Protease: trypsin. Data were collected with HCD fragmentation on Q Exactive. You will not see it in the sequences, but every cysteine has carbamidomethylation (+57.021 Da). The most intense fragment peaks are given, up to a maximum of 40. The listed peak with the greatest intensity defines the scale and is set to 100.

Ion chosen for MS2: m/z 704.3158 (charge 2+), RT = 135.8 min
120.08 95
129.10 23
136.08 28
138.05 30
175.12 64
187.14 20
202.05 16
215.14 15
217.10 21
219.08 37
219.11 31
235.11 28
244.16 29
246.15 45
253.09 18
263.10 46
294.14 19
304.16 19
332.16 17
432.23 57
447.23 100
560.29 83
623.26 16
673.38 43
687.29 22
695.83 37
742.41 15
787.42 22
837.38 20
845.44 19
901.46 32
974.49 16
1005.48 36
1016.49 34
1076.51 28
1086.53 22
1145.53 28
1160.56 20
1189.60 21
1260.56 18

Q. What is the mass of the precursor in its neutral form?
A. Take the m/z, subtract 1.00728, multiply what remains by 2, and you get 1406.617 Da.

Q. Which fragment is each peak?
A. y1 +R at 175.12, y2 +A at 246.15, y3 +W at 432.23, y4 +Q at 560.29, y5 +I at 673.38, y6 +N at 787.42, y7 +N at 901.46, y8 +D at 1016.49, y9 +E at 1145.53, y10 +D at 1260.56, b2 +FD at 263.10, a2 at 235.11, imm. F at 120.08

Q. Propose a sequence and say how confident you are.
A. {"FDEDNNIQWAR": "99%"}

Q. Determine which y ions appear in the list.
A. y1, y2, y3, y4, y5, y6, y7, y8, y9 and y10.